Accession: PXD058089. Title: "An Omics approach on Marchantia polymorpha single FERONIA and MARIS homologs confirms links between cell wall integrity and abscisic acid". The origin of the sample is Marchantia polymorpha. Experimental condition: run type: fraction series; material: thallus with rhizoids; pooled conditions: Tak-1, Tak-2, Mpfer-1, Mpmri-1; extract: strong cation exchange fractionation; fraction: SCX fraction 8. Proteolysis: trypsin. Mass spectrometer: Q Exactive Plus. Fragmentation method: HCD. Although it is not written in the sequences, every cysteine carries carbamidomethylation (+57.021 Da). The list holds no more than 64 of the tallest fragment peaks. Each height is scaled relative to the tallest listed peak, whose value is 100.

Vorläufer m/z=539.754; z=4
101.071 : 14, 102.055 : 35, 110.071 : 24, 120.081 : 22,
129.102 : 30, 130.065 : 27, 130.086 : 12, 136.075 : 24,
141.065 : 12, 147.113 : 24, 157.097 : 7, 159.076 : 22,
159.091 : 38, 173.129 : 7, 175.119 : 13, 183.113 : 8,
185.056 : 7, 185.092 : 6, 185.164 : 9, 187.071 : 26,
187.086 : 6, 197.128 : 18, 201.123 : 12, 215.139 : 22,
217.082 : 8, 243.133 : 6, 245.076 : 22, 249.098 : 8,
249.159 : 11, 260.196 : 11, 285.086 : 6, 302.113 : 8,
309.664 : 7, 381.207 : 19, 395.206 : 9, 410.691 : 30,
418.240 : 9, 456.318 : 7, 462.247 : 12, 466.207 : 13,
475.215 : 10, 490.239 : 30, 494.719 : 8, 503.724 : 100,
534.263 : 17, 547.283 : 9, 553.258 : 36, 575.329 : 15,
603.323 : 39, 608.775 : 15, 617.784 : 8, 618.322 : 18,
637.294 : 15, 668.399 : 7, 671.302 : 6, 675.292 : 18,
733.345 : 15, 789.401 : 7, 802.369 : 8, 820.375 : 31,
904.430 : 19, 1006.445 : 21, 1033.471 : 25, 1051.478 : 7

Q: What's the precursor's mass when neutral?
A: The m/z less the proton mass (1.00728), all multiplied by 4, is 2154.987 Da.

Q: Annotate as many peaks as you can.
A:
147.113 y1
418.240 y3
547.283 y4
618.322 y5
309.664 y5^2+
733.345 y6
820.375 y7
410.691 y7^2+
475.215 y8^2+
1006.445 y9
503.724 y9^2+
553.258 y10^2+
617.784 y11^2+
675.292 y12^2+
243.133 b2
1051.478 b8
129.102 y1-H2O
130.086 y1-NH3
802.369 y7-H2O
466.207 y8-H2O^2+
494.719 y9-H2O^2+
608.775 y11-H2O^2+
490.239 b4-H2O
603.323 b5-H2O
789.401 b6-H2O
395.206 b6-H2O^2+
904.430 b7-H2O
1033.471 b8-H2O
102.055 a1
215.139 a2
157.097 VG internal
159.076 GE-CO internal
187.071 GE internal
217.082 ES internal
245.076 DE internal
302.113 WD internal
101.071 imm Q
110.071 imm H
159.091 imm W

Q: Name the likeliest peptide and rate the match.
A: ELQHIWDEVGESDAERDK (confidence 99%)